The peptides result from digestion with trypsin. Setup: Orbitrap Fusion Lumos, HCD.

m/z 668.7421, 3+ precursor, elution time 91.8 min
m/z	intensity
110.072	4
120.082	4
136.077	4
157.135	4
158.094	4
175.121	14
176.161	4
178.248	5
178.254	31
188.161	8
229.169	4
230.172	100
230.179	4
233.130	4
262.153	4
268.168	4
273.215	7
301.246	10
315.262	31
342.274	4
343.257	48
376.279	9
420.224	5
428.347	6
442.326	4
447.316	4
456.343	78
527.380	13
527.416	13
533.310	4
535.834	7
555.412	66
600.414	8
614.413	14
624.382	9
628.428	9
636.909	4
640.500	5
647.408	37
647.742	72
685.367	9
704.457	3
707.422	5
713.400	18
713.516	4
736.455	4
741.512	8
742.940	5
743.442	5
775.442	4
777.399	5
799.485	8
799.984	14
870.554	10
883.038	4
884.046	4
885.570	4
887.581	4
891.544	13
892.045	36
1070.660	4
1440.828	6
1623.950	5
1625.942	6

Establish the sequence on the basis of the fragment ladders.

The precursor at m/z 668.7421, charge 3+, has a neutral mass of 2003.204 Da.

y ladder (C-terminus first), start = water + proton (19.018):
y1 175.121: +156.103 = R
y2 262.153: +87.032 = S
y4 420.224: +158.071 = a gap that may be A + S, or G + T (this step gives no order)
y5 533.310: +113.086 = L/I
y7 777.399: +244.089 = a gap that may be D + E, or M(+15.99) + P (this step gives no order)
Gap from the last y ion to MH+: 1226.81 = residues left unassigned

Beginning at a proton (1.007), read the b ions from the N-terminus:
b1 343.257: +342.250 = L/I with the terminal +229.16
b2 456.343: +113.086 = L/I
b3 527.380: +71.037 = A
b4 628.428: +101.048 = T
b5 741.512: +113.084 = L/I
b6 870.554: +129.042 = E

Joining the ladders at b 870.554 and y 777.399: 357.27 = K(+229.16)

That gives [+229.1629]-LLATLEK[+229.1629][244.089 Da]L[158.071 Da]SR; these steps do not settle the rest. Leu and Ile weigh the same, so both are written L.

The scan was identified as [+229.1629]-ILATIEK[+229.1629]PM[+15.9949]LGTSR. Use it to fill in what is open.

244.089 = PM[+15.9949] (calculated 244.088)
158.071 = GT (calculated 158.069)
Peptide mass: 2003.185 Da (calculated).

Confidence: highly likely, 90%
Could also be: [+229.1629]-ILATIEK[+229.1629]P[+15.9949]MLGTSR (less likely, 10%)
Fragment ions (top candidate):
230.172 cleaved tag
456.343 b2
647.742 precursor-64^3 isotope
343.257 b1
647.408 precursor-64^3
315.262 a1
713.400 y7-64
175.121 y1
614.413 b7^2
527.380 b3
870.554 b6
628.428 b4
741.512 b5
428.347 a2
420.224 y4
777.399 y7
713.516 a5
533.310 y5
158.094 y1-17
1070.660 y8-64
736.455 b9^2
262.153 y2